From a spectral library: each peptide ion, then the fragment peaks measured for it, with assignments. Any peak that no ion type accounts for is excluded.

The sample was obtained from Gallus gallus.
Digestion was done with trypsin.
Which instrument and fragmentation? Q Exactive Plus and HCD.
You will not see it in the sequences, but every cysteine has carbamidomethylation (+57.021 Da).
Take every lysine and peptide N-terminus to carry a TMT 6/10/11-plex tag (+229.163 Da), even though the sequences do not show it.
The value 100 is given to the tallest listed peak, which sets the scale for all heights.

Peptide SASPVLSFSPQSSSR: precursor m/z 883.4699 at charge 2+
112.087 6 (R-17 immonium) | 120.081 13 (F immonium) |
158.093 10 (y1-17) | 175.119 29 (y1) |
230.170 100 (whole tag) | 289.207 12 (a1) |
313.150 8 (int. SPQ) | 317.203 40 (b1) |
349.182 5 (y3) | 360.246 13 (a2) |
388.239 52 (b2) | 447.277 16 (a3) |
475.271 58 (b3) | 643.398 7 (a5) |
644.299 14 (y6-17) | 661.326 13 (y6) |
671.393 24 (b5) | 748.356 14 (y7) |
784.472 26 (b6) | 871.505 10 (b7) |
874.468 51 (parent-18^2) | 895.423 12 (y8) |
982.459 29 (y9) | 1000.565 8 (b8-18) |
1018.582 11 (b8) | 1095.542 19 (y10) |
1105.600 20 (b9) | 1291.664 62 (y12) |
1378.688 26 (y13) | 1449.729 18 (y14)
Estimated probability: 99%

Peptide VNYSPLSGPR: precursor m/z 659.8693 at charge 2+
112.087 7 (R-17 immonium) | 136.075 6 (Y immonium) |
155.081 4 (int. GP) | 158.092 10 (y1-17) |
175.119 28 (y1) | 211.144 4 (int. PL) |
230.170 100 (whole tag) | 255.145 29 (y2-17) |
272.171 7 (y2) | 280.163 3 (int. SPL-18) |
298.175 3 (int. SPL) | 301.243 22 (a1) |
312.165 26 (y3-17) | 329.193 8 (y3) |
329.238 27 (b1) | 399.197 9 (y4-17) |
415.284 6 (a2) | 416.224 5 (y4) |
443.280 19 (b2) | 529.305 3 (y5) |
578.348 11 (a3) | 606.345 16 (b3) |
609.337 9 (y6-17) | 626.362 20 (y6) |
650.864 34 (parent-18^2) | 651.354 19 (parent-17^2) |
665.378 10 (a4) | 675.365 8 (b4-18) |
693.376 42 (b4) | 713.391 16 (y7) |
875.520 5 (a6) | 876.454 12 (y8) |
903.512 19 (b6) | 973.471 7 (y9-17) |
990.502 56 (y9) | 1047.560 9 (b8)
Estimated probability: 99%